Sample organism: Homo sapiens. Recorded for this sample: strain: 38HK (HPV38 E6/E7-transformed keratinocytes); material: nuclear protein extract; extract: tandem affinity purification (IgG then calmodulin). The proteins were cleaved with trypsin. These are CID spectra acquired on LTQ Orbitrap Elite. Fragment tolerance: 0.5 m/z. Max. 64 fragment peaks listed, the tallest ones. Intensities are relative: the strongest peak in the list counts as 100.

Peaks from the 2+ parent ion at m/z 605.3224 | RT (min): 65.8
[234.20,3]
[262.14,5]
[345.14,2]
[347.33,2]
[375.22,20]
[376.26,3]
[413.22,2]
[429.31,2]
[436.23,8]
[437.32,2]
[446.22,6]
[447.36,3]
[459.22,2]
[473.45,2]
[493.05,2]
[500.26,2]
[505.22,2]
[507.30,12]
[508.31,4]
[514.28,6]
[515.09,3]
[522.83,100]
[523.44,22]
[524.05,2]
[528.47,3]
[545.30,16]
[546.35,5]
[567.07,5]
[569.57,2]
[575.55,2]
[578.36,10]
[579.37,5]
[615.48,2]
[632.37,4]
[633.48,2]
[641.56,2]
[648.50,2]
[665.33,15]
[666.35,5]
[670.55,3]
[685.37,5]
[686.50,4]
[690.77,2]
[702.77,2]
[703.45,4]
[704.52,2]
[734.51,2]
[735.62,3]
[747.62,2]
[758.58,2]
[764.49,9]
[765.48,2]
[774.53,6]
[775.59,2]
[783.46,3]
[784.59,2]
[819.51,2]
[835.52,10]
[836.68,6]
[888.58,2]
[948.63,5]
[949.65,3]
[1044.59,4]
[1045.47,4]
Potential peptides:
1) NFIAVSAANRF (prob. 99%)
Formula: C55H84N16O15
Mass error: +0.0 ppm
Intensity explained: 73%
Backbone bonds with an ion: 8 of 10
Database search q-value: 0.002
Protein's organism: Homo sapiens
Measured neutral mass: 1208.630 Da
Specificity: one end was not made by the enzyme
Residues the ladder does not order: N1-F2, N9-R10
Fragment ions:
b10(2+) 522.83
b3 375.22
b5 545.30
y6 665.33
y4 507.30
y8 835.52
y5 578.36
y7 764.49
y3 436.23
b4 446.22
y8+i 836.68
b8 774.53
b5+i 546.35
b2 262.14
b7-H2O 685.37
y9 948.63
y6+i 666.35
b10 1044.59
b7 703.45
b6 632.37
y4+i 508.31
b10+i 1045.47
a2 234.20
y9+i 949.65
b3+i 376.26
y3+i 437.32
b8+i 775.59
b7+i 704.52
y7+i 765.48
b6+i 633.48